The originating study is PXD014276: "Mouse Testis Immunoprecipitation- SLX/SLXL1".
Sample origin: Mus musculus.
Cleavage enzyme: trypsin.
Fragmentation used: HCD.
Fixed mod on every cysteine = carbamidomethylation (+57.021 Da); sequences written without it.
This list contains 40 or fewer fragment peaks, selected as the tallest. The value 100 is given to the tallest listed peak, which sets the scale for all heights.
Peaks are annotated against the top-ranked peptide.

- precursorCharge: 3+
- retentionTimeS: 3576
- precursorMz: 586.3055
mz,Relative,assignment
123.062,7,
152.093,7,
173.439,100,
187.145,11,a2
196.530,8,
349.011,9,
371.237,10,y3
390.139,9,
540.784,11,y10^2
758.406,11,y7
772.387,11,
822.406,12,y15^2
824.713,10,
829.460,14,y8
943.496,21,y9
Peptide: ITGLEYHNAGTQTVPR (prob. 90%)
Chemical formula: C76H121N23O25
Error: +2.4 ppm
Explained intensity: 36%
Bond coverage: 6 of 15
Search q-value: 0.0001
Source protein: IQ motif and ubiquitin-like domain-containing protein (Iqub, Q8CDK3)
Position in protein: 256-271
Precursor neutral mass: 1755.895 Da
Order not shown by the fragments: T2-Y6, G10-T13, V14-R16